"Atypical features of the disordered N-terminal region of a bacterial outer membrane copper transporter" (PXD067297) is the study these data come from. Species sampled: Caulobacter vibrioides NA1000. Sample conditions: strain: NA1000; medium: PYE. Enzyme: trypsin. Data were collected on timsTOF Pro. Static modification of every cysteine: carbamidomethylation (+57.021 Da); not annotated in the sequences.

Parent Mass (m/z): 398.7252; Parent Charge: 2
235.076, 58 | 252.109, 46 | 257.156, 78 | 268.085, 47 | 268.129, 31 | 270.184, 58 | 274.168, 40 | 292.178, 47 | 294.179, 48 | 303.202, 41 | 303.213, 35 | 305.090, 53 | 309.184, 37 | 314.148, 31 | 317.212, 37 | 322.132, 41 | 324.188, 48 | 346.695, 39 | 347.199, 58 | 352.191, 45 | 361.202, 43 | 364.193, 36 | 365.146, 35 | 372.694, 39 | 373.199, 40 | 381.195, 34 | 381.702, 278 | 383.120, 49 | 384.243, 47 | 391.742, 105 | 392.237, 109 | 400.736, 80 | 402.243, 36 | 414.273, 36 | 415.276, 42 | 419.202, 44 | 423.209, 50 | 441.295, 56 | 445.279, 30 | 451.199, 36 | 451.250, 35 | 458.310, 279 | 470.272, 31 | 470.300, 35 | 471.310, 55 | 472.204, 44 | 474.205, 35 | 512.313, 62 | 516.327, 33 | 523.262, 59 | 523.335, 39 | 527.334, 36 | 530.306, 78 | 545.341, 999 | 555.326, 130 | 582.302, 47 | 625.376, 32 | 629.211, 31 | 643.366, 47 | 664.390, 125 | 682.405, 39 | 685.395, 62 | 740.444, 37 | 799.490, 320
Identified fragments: 458.310 is y4, 545.341 is y5 +S, 682.405 is y6 +H, 252.109 is b2 +NH, 523.262 is b5 +SIA, 527.334 is y5-H2O, 664.390 is y6-H2O
Hits: {"NHSIAVR": "95%"}
Calculated monoisotopic mass: 795.4351 Da; Precursor error: +0.9 ppm; Explained intensity: 33%; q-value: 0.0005; Species: Caulobacter vibrioides; Precursor neutral mass: 795.436 Da; Order taken from the database: I4-A5, V6-R7